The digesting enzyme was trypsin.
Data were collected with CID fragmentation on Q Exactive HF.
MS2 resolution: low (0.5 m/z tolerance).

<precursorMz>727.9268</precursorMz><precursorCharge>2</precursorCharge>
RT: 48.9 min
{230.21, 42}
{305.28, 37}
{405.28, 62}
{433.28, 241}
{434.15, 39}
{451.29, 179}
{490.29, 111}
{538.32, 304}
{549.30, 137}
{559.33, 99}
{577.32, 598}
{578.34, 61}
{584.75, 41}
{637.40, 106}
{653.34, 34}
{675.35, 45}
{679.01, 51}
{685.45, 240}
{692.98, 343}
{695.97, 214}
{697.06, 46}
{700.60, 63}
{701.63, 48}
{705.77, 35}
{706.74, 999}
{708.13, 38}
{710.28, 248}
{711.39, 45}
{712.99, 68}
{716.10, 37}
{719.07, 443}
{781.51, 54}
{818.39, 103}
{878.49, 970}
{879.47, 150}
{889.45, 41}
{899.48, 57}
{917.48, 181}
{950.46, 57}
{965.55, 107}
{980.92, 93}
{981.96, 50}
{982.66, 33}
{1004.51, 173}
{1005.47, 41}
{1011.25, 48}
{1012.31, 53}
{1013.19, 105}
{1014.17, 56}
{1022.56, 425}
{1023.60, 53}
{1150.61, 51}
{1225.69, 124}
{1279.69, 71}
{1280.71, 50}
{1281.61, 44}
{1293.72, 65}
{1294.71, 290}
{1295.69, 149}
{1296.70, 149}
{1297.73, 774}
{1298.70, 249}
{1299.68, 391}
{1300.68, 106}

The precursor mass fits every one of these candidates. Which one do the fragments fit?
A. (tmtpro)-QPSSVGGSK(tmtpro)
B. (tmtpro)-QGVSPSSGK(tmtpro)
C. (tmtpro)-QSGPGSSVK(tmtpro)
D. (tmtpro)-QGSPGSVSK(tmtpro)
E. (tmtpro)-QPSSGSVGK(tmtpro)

The answer is D. Series b and y, matched ions: 6 for A, 7 for B, 9 for C, 13 for D and 4 for E.

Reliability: 0.99
Labelled peaks: y1+ at 451.29; y2+ at 538.32; y3+ at 637.40; y5+ at 781.51; y6+ at 878.49; y7+ at 965.55; y8+ at 1022.56; b1+ at 433.28; b2+ at 490.29; b3+ at 577.32; b6+ at 818.39; b7+ at 917.48; b8+ at 1004.51; b3-H2O+ at 559.33; b7-H2O+ at 899.48; a1+ at 405.28; a3+ at 549.30; a7+ at 889.45; precursor-H2O++ at 719.07; b1+ iso1 at 434.15; b3+ iso1 at 578.34; y6+ iso1 at 879.47; y8+ iso1 at 1023.60